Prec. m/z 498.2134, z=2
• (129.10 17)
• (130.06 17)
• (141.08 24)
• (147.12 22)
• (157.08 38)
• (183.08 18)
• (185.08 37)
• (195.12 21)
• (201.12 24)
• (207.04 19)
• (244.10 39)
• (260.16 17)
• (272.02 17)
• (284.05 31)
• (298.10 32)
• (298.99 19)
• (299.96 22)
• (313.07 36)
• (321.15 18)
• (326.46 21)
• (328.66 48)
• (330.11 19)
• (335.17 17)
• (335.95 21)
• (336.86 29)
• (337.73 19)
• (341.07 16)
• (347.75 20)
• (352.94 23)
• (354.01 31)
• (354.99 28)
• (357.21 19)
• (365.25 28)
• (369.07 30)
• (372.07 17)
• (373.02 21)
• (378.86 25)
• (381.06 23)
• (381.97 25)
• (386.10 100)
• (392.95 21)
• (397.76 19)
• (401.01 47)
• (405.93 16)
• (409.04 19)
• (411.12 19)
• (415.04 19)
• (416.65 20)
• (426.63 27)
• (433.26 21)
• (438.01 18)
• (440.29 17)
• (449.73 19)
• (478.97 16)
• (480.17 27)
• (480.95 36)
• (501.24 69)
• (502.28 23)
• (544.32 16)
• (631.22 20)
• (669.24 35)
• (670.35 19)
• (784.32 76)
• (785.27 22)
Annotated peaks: 157.08 [y1-18]; 201.12 [a2]; 298.10 [b3-98]; 386.10 [y4]; 501.24 [y5]; 502.28 [y5 M+1]; 669.24 [y7-98]; 670.35 [y7-98 M+1]; 784.32 [y8-98]; 785.27 [y8-98 M+1]
Call: LDS[Phospho]VDGPGR
Reliability: 99%
Close rivals: none close
PTMs: phosphorylation on S3; Mass error: +0.2 ppm; Bond coverage: 2 of 8; Organism: Mus musculus; Residues whose order the peaks leave open: L1-V4, G6-R9

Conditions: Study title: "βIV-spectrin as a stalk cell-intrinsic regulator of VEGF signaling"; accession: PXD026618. The sample was obtained from Mus musculus. Sample details: material: endothelial cells; extract: phosphopeptide enrichment, Fe-NTA. Which instrument? Orbitrap Fusion Lumos. Fragments were measured at unit resolution, so match them within 0.5 m/z.